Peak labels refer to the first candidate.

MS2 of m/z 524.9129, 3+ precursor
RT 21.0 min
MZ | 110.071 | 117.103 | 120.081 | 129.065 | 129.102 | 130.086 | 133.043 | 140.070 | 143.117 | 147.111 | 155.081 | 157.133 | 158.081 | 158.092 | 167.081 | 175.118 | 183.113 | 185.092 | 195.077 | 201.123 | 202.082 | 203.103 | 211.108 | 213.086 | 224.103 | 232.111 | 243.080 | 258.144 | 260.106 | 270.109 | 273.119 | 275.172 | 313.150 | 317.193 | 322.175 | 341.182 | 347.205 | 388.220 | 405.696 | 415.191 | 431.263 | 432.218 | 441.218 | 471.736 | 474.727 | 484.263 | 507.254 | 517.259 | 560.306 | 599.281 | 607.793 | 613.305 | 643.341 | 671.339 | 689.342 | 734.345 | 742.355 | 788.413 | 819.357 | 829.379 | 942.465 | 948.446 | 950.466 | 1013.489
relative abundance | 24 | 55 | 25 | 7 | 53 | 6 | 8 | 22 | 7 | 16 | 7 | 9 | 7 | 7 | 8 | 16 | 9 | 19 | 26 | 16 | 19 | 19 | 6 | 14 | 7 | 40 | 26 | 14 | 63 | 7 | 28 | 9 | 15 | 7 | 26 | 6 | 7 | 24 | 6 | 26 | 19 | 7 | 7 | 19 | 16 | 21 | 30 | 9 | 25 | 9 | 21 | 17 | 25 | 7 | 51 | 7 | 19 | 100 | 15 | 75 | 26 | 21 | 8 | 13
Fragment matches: 175.118 [y1] | 347.205 [y3] | 484.263 [y4] | 613.305 [y5] | 742.355 [y6] | 829.379 [y7] | 415.191 [y7^2+] | 942.465 [y8] | 471.736 [y8^2+] | 1013.489 [y9] | 507.254 [y9^2+] | 607.793 [y11^2+] | 158.092 [y1-17] | 599.281 [y11-17^2+] | 213.086 [b2-18] | 270.109 [b3-18] | 203.103 [a2] | 273.119 [int. ASN] | 110.071 [imm H]
Candidates, best first:
1. ETGASNALSEEHATR, 99%
Mods: none | Formula: C62H101N21O27 | Explained intensity: 31% | Bonds covered: 9 of 14 | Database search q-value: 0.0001 | Protein match: Putative myosin heavy chain (TGGT1_208370, S7UJT6) | Position in protein: 1002-1016 | Organism: Toxoplasma gondii

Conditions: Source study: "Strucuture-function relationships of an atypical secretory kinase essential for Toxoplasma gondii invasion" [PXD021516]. The biological material was derived from Toxoplasma gondii GT1. Enzymatic digestion was performed using trypsin. The instrument was Q Exactive Plus.